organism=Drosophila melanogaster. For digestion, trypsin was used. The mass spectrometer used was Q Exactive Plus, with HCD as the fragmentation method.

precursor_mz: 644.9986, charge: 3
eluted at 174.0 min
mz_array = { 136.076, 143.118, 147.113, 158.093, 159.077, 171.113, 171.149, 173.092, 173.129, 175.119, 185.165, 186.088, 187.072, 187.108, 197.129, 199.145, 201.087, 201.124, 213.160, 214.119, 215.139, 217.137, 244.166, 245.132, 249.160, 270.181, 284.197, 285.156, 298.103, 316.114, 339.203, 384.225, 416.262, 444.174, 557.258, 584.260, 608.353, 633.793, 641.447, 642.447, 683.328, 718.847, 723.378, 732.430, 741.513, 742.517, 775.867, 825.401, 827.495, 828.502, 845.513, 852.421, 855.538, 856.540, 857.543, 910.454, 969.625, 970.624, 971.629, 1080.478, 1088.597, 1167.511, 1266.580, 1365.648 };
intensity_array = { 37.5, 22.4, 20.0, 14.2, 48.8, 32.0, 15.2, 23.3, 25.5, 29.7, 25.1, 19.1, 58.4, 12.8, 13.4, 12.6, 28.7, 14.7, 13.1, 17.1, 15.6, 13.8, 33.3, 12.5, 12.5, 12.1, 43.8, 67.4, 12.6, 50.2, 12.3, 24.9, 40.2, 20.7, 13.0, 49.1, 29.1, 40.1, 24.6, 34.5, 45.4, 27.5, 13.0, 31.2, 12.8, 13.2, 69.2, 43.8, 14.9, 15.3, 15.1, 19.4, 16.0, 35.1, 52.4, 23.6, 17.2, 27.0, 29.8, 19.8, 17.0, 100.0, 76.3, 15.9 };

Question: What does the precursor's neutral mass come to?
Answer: The value is 1931.974 Da, the product of (m/z − 1.00728) and 3.

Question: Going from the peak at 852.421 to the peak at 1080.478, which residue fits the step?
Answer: The gap comes to 228.057. The residue that fits is cysteine (C) with N-ethylmaleimide, residue mass 228.057.

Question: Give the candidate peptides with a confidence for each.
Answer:
  LGIVNAVVSC(nem)EDGTKFR - 99%

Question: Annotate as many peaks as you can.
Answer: a2 at 143.118 | y1-NH3 at 158.093 | b2 at 171.113 | y1 at 175.119 | int(GIV) at 270.181 | b3 at 284.197 | int(VNA) at 285.156 | int(GIVN) at 384.225 | y9 2+ at 584.260 | y5 at 608.353 | y10 2+ at 633.793 | y11 2+ at 683.328 | y12 2+ at 718.847 | y6 at 723.378 | y13 2+ at 775.867 | y14 2+ at 825.401 | y7 at 852.421 | y16 2+ at 910.454 | y8 at 1080.478 | y9 at 1167.511 | y10 at 1266.580 | y11 at 1365.648